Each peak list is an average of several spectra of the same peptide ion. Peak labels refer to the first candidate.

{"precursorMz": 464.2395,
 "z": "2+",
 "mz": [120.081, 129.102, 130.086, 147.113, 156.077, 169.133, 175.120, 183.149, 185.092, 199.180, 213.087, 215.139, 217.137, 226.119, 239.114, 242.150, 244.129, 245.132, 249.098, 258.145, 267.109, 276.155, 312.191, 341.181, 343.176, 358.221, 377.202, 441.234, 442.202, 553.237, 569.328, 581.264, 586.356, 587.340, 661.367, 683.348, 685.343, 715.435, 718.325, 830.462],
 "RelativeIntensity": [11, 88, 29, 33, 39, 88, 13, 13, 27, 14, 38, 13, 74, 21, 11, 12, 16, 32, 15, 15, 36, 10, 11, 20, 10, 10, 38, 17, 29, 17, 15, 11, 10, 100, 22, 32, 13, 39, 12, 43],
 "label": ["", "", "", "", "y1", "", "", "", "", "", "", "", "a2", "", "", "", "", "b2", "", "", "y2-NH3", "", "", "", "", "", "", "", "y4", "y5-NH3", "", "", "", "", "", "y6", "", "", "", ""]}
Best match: LMLQSAQH
Est. probability: 99%
Alternative assignments: -
Monoisotopic mass: 926.4644 Da; Backbone bonds with an ion: 3 of 7; Protein's organism: Escherichia coli; Residues whose order the peaks leave open: L1-M2, L3-Q4, S5-Q7

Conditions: The sample material stems from Escherichia coli. Fragment ions were generated by HCD.